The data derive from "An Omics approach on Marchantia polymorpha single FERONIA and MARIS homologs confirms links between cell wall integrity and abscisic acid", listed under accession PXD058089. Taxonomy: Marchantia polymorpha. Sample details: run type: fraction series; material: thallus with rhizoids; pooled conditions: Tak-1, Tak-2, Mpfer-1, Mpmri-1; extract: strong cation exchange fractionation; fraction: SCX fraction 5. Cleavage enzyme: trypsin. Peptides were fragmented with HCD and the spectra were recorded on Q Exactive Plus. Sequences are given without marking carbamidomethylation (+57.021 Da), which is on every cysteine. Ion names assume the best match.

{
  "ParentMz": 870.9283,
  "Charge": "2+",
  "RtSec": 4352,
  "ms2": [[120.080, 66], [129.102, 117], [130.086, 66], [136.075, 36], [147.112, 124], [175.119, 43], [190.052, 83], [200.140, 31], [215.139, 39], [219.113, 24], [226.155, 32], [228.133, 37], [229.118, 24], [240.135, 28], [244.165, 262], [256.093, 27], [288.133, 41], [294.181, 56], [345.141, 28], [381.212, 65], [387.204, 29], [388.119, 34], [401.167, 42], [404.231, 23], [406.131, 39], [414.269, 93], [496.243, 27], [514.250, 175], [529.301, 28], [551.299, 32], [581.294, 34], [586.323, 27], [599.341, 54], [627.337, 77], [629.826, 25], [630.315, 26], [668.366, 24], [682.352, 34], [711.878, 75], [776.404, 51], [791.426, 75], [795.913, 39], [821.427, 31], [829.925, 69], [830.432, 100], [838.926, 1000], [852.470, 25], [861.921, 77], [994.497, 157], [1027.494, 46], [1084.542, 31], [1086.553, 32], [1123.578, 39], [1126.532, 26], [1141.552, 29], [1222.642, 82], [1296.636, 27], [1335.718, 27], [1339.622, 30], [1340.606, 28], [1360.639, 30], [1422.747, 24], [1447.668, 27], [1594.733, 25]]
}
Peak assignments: imm F (120.080); y1-H2O (129.102); y1-NH3 (130.086); y1 (147.112); b1 (190.052); y2 (294.181); y3 (381.212); b3-H2O (388.119); b3 (406.131); y5 (581.294); y12++ (668.366); y13++ (711.878); y14++ (776.404); y7 (791.426); p-CH4SO++ (838.926); p-H2O++ (861.921); y11 (1222.642); b12-CH4SO (1296.636); y12 (1335.718); b12 (1360.639); y13 (1422.747); b13 (1447.668); b14 (1594.733)
Peptide: (+42.01)-M(+15.99)ESLSSTRPLAESFK [0.99]
Mods: acetylation on the N-terminus and oxidation on M1; Measured neutral mass: 1739.842 Da